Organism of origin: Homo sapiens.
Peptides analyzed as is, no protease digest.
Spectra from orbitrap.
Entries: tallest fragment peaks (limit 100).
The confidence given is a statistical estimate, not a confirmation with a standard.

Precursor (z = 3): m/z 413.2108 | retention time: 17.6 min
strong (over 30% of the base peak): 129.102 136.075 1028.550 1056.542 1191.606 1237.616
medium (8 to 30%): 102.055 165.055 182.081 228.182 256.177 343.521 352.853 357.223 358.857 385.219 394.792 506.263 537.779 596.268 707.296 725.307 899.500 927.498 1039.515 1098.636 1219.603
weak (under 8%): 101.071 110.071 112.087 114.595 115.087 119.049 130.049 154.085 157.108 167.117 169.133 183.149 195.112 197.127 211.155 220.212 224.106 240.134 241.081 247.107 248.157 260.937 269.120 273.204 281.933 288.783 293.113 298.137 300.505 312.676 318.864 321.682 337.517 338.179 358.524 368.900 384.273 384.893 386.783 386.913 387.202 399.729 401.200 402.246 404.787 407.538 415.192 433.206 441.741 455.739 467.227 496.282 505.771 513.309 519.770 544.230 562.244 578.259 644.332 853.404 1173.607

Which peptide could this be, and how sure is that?
RVEKEREEY
Probability: 0.99

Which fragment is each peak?
y1 = 182.081, y4 = 596.268, y5 = 725.307, y6 = 853.404, b2 = 256.177, b3 = 385.219, b4 = 513.309, b5^2 = 321.682, b6^2 = 399.729, b7 = 927.498, b8 = 1056.542, y2-18 = 293.113, y4-18 = 578.259, y5-18 = 707.296, b4-17 = 496.282, b4-18^2 = 248.157, b5-18^2 = 312.676, b7-17^2 = 455.739, b8-17 = 1039.515, b8-18^2 = 519.770, a2 = 228.182, a3 = 357.223, a7 = 899.500, a8 = 1028.550, precursor-17^3 = 407.538, precursor = 1237.616, ERE internal = 415.192, imm(E) = 102.055, imm(R-17) = 112.087, imm(Y) = 136.075